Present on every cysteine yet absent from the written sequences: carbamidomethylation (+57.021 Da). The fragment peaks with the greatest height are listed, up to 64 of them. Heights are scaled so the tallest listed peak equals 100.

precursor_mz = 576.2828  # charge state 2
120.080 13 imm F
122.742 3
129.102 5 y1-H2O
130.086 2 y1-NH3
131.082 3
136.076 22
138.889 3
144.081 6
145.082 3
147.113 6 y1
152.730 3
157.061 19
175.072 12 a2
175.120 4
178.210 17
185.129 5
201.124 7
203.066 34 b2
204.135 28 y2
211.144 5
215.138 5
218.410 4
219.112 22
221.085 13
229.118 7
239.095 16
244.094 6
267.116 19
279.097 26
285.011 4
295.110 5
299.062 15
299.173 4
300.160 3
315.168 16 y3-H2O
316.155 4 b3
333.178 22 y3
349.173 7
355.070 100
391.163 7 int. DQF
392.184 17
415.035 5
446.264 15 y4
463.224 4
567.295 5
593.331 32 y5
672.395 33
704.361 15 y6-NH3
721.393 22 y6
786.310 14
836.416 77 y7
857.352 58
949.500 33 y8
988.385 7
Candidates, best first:
* SDLDQFLEGK - confident, 99%
PTMs: none
Elemental formula: C50H78N12O19
Calculated monoisotopic mass: 1150.5506 Da
Precursor error: +0.4 ppm
Bond coverage: 8 of 9
Observed mass: 1150.551 Da
Residues the ladder does not order: S1-D2

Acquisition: The study covers Spodoptera frugiperda and Trichoplusia ni. Sample details: strain: High Five; material: cells; extract: tryptic peptides, high pH reversed-phase prefractionated; method: MaxQuant Andromeda peak list, HCD FTMS. Digest: trypsin. Where isotope peaks gave a fragment's charge, it was converted to its singly charged m/z.